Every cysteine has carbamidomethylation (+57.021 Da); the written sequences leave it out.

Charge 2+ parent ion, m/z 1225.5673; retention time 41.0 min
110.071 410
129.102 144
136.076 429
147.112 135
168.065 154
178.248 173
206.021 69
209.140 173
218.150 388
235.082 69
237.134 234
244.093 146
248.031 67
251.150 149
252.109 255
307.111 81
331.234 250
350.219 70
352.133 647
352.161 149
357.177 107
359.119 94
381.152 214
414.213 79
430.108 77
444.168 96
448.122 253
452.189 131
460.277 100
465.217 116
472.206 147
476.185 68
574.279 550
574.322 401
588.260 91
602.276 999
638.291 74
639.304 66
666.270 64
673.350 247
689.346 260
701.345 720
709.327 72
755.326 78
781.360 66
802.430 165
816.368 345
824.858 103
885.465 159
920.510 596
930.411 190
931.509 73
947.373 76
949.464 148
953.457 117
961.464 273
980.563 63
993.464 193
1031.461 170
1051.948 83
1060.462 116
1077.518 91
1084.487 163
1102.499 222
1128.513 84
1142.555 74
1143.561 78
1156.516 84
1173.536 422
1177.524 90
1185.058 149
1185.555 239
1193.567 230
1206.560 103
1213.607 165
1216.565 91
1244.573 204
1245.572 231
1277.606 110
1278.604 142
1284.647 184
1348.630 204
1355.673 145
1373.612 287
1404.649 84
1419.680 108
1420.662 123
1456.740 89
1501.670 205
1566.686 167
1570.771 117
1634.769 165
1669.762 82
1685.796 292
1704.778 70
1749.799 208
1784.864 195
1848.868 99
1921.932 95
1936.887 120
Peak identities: y1 (147.11), y2 (218.15), y3 (331.23), y4 (460.28), y5 (574.32), y6 (689.35), y7 (802.43), y8 (949.46), y9 (1077.52), y10 (1206.56), y11 (1277.61), y11++ (639.30), y12 (1348.63), y13 (1419.68), y15 (1634.77), y16 (1749.80), y17 (1848.87), y18++ (993.46), b3 (352.13), b4 (465.22), b5 (602.28), b6 (701.35), b7 (816.37), b8 (930.41), b9 (1031.46), b10 (1102.50), b11 (1173.54), b12 (1244.57), b13 (1373.61), b14 (1501.67), b15++ (824.86), b19++ (1060.46), y1-H2O (129.10), y8-CH4SO (885.47), y11-CH4SO (1213.61), y12-CH4SO (1284.65), y13-CH4SO (1355.67), y15-CH4SO (1570.77), y16-CH4SO (1685.80), y17-CH4SO (1784.86), y18-CH4SO (1921.93), y18-CH4SO++ (961.46), b10-H2O (1084.49), b11-NH3 (1156.52), b19-NH3++ (1051.95), a5 (574.28), a6 (673.35), precursor-CH4SO++ (1193.57), precursor-H2O++ (1216.57), internal HV-CO (209.14), internal HV (237.13), internal NE (244.09), internal IH (251.15), internal IHV (350.22), internal HVD (352.16), internal NEI (357.18), internal DNE (359.12), internal YIH (414.21), internal LDNE (472.21), internal AEQM(ox) (476.19), immonium H (110.07), immonium Y (136.08), b12 isotope (1245.57), y11 isotope (1278.60)
Sequence: GMYIHVDNTAAAEQM(ox)LDNEIAK
P(correct): 99%
PTMs: oxidation on M15; Calculated monoisotopic mass: 2449.1254 Da; Precursor mass error: -2.2 ppm; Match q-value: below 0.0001; Observed mass: 2449.120 Da; Stretches of unproven order: G1-Y3

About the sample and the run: The sample under study is from Prevotella intermedia ATCC 25611 = DSM 20706. Sample conditions: strain: ATCC 25611. The protease used was trypsin. The data come from Orbitrap Fusion Lumos.